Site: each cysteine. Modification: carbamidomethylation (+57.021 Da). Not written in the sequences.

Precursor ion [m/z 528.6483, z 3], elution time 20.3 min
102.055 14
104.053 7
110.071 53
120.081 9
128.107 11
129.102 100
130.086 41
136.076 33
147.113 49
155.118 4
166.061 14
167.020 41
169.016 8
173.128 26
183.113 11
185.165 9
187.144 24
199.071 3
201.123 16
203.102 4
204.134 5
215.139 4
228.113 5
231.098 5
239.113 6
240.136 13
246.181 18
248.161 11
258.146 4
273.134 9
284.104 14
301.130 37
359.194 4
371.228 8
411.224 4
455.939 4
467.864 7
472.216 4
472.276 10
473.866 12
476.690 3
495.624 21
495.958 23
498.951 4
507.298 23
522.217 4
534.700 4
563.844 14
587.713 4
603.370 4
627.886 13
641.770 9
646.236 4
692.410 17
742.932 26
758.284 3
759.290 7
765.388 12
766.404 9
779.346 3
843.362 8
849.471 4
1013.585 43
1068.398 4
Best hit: VTEKIPVRHLYTK (confident)
Theoretical neutral mass: 1582.9195 Da
Error: +2.2 ppm
Share of listed intensity explained: 63%
Bond coverage: 8 of 12
Source protein: Heterogeneous nuclear ribonucleoprotein U (HNRNPU, Q00839)
Observed mass: 1582.923 Da
Residues whose order the peaks leave open: P6-L10
Identified fragments:
  129.10 y1-H2O
  110.07 Imm-H
  147.11 y1
  1013.59 y8
  130.09 y1-NH3
  136.08 Imm-Y
  742.93 y12^2+
  173.13 a2
  507.30 y8^2+
  495.96 y12^3+ M+1
  495.62 y12^3+
  692.41 y11^2+
  201.12 b2
  102.06 Imm-E
  563.84 y9^2+
  240.14 internal EK-H2O
  627.89 y10^2+
  248.16 y2
  183.11 b2-H2O
  472.28 internal TEKI
  371.23 internal EKI
  231.10 internal TE
  203.10 internal TE-CO
  258.15 internal EK
  411.22 y3
  359.19 internal TEK
  603.37 internal PVRHL

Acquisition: The material is from Homo sapiens. Experimental condition: method: Q Exactive, LC-MS/MS. Proteins were proteolysed with trypsin. How were the ions fragmented? By HCD.